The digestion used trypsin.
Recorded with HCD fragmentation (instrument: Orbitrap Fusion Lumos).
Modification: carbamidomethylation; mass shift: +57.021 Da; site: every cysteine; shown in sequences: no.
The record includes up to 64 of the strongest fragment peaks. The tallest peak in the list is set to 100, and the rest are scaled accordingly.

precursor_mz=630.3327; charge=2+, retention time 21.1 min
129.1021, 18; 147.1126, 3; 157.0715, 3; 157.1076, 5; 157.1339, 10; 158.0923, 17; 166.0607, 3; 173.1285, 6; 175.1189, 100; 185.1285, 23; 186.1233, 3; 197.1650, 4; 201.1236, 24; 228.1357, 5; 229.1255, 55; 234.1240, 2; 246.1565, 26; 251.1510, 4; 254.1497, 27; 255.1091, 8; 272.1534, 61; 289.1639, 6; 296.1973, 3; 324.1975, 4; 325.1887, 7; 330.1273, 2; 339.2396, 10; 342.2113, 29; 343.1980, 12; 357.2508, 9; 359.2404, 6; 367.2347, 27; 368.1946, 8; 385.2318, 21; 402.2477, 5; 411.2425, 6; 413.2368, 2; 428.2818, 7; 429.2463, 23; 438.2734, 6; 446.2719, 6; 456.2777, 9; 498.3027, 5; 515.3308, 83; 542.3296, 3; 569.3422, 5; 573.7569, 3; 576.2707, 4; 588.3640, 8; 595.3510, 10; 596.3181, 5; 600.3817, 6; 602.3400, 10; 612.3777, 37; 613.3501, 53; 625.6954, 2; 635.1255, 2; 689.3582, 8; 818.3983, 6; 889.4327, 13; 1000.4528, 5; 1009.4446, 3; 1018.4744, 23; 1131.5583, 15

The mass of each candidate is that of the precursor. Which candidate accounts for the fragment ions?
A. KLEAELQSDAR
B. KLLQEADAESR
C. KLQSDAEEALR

Pick A, KLEAELQSDAR. Looking at matched b and y ions, we get 8 for A, 5 for B and 4 for C.

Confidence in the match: very high, 99%
Matched peaks: y1 175.1189; y2 246.1565; y5 576.2707; y6 689.3582; y7 818.3983; y8 889.4327; y9 1018.4744; y10 1131.5583; y1-H2O 157.1076; y1-NH3 158.0923; y2-NH3 229.1255; internal EAE 330.1273